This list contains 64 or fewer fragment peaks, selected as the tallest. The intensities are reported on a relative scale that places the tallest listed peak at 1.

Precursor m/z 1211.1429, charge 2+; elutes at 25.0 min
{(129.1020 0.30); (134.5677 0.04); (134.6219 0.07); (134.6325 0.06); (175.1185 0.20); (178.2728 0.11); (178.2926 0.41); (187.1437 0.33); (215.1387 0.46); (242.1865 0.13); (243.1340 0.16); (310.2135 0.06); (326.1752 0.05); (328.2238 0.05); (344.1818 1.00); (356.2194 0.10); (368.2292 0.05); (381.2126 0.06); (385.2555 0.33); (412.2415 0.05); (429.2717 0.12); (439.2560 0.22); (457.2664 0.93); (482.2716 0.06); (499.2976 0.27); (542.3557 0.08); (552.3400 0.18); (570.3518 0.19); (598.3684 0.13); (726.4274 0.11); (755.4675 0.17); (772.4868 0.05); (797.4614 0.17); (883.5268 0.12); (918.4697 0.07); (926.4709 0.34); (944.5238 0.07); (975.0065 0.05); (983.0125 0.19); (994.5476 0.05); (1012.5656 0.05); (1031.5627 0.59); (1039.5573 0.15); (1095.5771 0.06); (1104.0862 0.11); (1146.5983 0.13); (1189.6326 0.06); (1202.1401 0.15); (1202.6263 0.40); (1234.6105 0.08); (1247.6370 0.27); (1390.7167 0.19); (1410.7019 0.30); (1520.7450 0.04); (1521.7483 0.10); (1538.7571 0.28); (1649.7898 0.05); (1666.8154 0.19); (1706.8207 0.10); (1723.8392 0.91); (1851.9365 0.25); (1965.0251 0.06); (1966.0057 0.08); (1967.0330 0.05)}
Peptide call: TIELLKGQQYTDSFAQVNPLR (confidence 0.99)
PTMs: none
Molecular formula: C108H173N29O34
Calculated monoisotopic mass: 2420.2700 Da
Explained intensity: 86%
Bond coverage: 18 of 20
Observed mass: 2420.271 Da
Assignments:
y1 +R 175.1185
y3 +PL 385.2555
y4 +N 499.2976
y5 +V 598.3684
y6 +Q 726.4274
y7 +A 797.4614
y8 +F 944.5238
y9 +S 1031.5627
y10 +D 1146.5983
y11 +T 1247.6370
y12 +Y 1410.7019
y13 +Q 1538.7571
y14 +Q 1666.8154
y15 +G 1723.8392
y16 +K 1851.9365
y16++ 926.4709
y17 +L 1965.0251
y17++ 983.0125
y18++ +L 1039.5573
y19++ +E 1104.0862
b2 +TI 215.1387
b3 +E 344.1818
b4 +L 457.2664
b5 +L 570.3518
b7 +KG 755.4675
b8 +Q 883.5268
b12 1390.7167
y3-NH3 368.2292
y4-NH3 482.2716
y13-H2O 1520.7450
y13-NH3 1521.7483
y14-NH3 1649.7898
y15-NH3 1706.8207
b3-H2O 326.1752
b4-H2O 439.2560
b5-H2O 552.3400
b9-NH3 994.5476
a2 187.1437
a4 429.2717
a5 542.3557
precursor-H2O++ 1202.1401
precursor-NH3++ 1202.6263
int. LK 242.1865
int. IE 243.1340
int. IEL 356.2194

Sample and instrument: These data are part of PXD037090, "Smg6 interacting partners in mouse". The sample under study is from Mus musculus. The sample: material: chromatoid body from testis; genotype: Smg6 germ-cell conditional knockout (Ngn3-Cre); extract: DDX4 immunoprecipitation (chromatoid body isolation). The proteins had been digested by trypsin. MS2 spectra: HCD, acquired on LTQ Orbitrap Elite.